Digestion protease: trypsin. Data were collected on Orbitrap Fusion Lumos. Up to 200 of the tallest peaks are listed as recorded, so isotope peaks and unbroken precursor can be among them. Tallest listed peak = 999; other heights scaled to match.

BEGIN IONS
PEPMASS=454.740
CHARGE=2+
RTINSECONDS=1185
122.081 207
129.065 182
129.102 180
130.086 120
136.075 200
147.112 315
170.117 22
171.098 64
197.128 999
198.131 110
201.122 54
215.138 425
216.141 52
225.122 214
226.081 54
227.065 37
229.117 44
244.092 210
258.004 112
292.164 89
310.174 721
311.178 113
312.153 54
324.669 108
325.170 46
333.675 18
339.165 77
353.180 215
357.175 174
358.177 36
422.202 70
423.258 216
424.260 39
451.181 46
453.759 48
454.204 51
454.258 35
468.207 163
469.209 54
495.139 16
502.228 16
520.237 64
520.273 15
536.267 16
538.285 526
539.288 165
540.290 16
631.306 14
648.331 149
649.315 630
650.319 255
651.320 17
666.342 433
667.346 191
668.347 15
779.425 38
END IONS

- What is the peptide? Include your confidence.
    EIQDIYK (prob. 95%)

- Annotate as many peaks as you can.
  - 147.112: y1
- 310.174: y2
- 423.258: y3
- 538.285: y4
- 666.342: y5
- 333.675: y5²⁺
- 779.425: y6
- 129.102: y1-H2O
- 130.086: y1-NH3
- 292.164: y2-H2O
- 520.273: y4-H2O
- 648.331: y5-H2O
- 649.315: y5-NH3
- 324.669: y5-H2O²⁺
- 225.122: b2-H2O
- 353.180: b3-H2O
- 468.207: b4-H2O
- 215.138: a2
- 201.122: internal DI-CO
- 229.117: internal DI
- 244.092: internal QD
- 357.175: internal IQD
- 520.237: internal QDIY
- 136.075: Y immonium
- 216.141: a2 M+1
- 311.178: y2 M+1
- 325.170: y5-H2O²⁺ M+1
- 358.177: internal IQD M+1
- 424.260: y3 M+1
- 469.209: b4-H2O M+1
- 539.288: y4 M+1
- 540.290: y4 M+2
- 650.319: y5-NH3 M+1
- 651.320: y5-NH3 M+2
- 667.346: y5 M+1
- 668.347: y5 M+2

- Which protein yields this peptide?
  Xaa-Pro dipeptidase (SS50377_16255, V6LHC9), residues 429 to 435 (shared; other genes: 1).

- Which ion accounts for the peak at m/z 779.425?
  Assignment for m/z 779.425: y6, i.e. the last 6 residues (IQDIYK), charge 1+.

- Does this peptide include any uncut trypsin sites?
  None present.